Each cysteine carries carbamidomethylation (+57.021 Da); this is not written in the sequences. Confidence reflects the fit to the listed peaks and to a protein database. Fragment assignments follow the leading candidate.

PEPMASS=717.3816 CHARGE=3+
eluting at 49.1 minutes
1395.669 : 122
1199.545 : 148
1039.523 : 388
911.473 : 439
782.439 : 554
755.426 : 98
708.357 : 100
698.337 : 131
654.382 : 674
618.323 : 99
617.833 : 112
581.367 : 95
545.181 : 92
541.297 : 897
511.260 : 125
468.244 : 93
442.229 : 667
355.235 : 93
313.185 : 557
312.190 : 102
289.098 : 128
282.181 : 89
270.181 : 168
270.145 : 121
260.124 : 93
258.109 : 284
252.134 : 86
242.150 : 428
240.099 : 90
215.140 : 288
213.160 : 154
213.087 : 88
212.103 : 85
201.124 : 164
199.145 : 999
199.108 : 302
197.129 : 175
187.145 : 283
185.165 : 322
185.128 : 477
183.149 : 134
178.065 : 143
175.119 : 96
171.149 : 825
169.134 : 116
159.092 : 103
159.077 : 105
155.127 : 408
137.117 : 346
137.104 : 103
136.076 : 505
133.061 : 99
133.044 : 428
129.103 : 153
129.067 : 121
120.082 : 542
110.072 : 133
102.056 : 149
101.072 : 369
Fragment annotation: 185.128 is y1 +R[Label:13C(6)15N(4)], 242.150 is y2 +G, 313.185 is y3 +A, 442.229 is y4 +E, 541.297 is y5 +V, 654.382 is y6 +L, 782.439 is y7 +Q, 911.473 is y8 +E, 1039.523 is y9 +Q, 1395.669 is y12 +PVC, 698.337 is y12++, 199.145 is b2 +VV, 270.181 is b3 +A, 581.367 is b6 +PTI, 755.426 is b8 +SS, 511.260 is y9-H2O++, 171.149 is a2, 129.067 is internal AG, 169.134 is internal PV-CO, 185.165 is internal LV-CO, 187.145 is internal TI-CO, 197.129 is internal PV, 199.108 is internal PT, 201.124 is internal IS, 213.160 is internal LV, 215.140 is internal TI, 240.099 is internal QE-H2O, 252.134 is internal APT-H2O, 258.109 is internal QE, 270.145 is internal APT, 289.098 is internal CQ, 312.190 is internal PTI, 101.072 is Q immonium, 102.056 is E immonium, 133.044 is C(cam) immonium
Proposed sequence: VVAPTISSPVCQEQLVEAGR[Label:13C(6)15N(4)] (prob. 99%)
Modified residues: a heavy SILAC label on R20
Elemental formula: C85[13C]6H154N22[15N]4O31S
Theoretical neutral mass: 2149.1077 Da
Error: +7.1 ppm
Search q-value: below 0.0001
Protein: Talin-1 (TLN1, Q9Y490)
Residues: 722-741
Neutral mass: 2149.123 Da
Order taken from the database: P4-I6, P9-C11

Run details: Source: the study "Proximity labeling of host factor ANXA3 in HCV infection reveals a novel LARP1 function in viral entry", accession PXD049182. Sample conditions: organism: Homo sapiens; hepatitis C virus; strain: Huh7.5; material: cell lysate streptavidin pull-down; extract: biotinylated proteins, streptavidin enrichment, in-gel trypsin digest. Digestion was done with trypsin. The peptide ions were fragmented by HCD; the mass spectrometer was Q Exactive.